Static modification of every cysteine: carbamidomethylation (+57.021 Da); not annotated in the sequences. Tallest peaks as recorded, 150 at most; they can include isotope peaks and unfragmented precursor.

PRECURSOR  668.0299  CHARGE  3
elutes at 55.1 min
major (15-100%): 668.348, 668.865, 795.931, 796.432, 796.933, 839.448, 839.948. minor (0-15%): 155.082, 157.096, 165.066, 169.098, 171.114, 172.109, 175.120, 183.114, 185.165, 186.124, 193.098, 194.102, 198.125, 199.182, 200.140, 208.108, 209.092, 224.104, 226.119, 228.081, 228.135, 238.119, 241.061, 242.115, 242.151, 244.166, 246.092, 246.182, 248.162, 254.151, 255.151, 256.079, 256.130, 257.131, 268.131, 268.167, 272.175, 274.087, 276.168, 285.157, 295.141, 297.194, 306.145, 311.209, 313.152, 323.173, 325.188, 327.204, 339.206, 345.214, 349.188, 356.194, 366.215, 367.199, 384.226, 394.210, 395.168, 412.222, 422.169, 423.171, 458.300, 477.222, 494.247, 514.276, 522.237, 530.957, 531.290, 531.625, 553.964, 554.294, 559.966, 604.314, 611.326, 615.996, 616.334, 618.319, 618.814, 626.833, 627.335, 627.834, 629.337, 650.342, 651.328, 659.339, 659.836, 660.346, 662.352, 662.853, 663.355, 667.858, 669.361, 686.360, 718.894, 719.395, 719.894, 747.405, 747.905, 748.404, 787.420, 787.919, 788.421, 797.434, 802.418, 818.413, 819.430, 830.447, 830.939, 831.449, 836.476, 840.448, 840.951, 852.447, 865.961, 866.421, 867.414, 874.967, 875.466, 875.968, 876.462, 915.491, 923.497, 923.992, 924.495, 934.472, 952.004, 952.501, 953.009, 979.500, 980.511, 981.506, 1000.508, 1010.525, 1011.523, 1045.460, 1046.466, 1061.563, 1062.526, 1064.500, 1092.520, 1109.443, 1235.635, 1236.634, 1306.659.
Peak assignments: y14++ at 795.931, y14++ 13C at 796.432, y14++ 13C2 at 796.933, y15++ at 839.448, y15++ 13C at 839.948, y11++ at 662.352, y10++ at 626.833, y16++ at 874.967, y16++ 13C at 875.466, y13++ at 747.405, y15++ 13C2 at 840.448, int PA at 169.098, y13++ 13C at 747.905, int GP at 155.082, int PQ at 226.119, int PAS at 256.130, y10++ 13C at 627.335, y11++ 13C at 662.853, y1 at 175.120, y14++ 13C3 at 797.434, y16++ 13C2 at 875.968, y3-NH3++ at 193.098, b3 at 254.151, int GPAS at 313.152, y14-NH3++ at 787.420, y12++ at 718.894, y12++ 13C at 719.395, int PAS-H2O at 238.119, y14-NH3++ 13C at 787.919, y13++ 13C2 at 748.404, y10-NH3 at 1235.635, int PGI at 268.167, y18++ at 952.004, y18++ 13C at 952.501, y17++ at 923.497, int PGIA at 339.206, y8-NH3 at 1010.525, a4 at 297.194, b5-H2O at 394.210, y10-NH3 13C at 1236.634, y15-NH3++ at 830.939, a5 at 384.226, y15++ 13C3 at 840.951, y11++ 13C2 at 663.355, y10++ 13C2 at 627.834, y14-NH3++ 13C2 at 788.421, y17++ 13C at 923.992, b4 at 325.188, b5 at 412.222, int QP(+15.99) at 242.115, y8++ at 514.276, b2 at 157.096, y15-H2O++ at 830.447, y17+++ 13C at 616.334, y12++ 13C2 at 719.894, y8-NH3 13C at 1011.523, y18++ 13C2 at 953.009, int PQP at 323.173, int PQ-CO at 198.125, int GIA at 242.151, y11-NH3 at 1306.659, y10-NH3++ at 618.319, b3 13C at 255.151, int PAS 13C at 257.131, y16-H2O++ at 865.961, y17++ 13C2 at 924.495, y16++ 13C3 at 876.462, int GI at 171.114, y17+++ at 615.996
Proposed sequence: VGPASPGIAPQPFRPQP(+15.99)NR
Probability: 0.30
Lower-ranked matches: VGPASPGIAPQPFRP(+15.99)QPNR (confidence 0.20); VGPASPGIAPQP(+15.99)FRPQPNR (confidence 0.15); another sequence or form (confidence 0.35)
These differ only in where the modification sits.
Neutral mass: 2001.068 Da

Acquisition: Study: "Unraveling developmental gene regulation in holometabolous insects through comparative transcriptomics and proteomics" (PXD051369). Source organism: Bombyx mori. enzyme=trypsin. Setup: Orbitrap Exploris 480, HCD.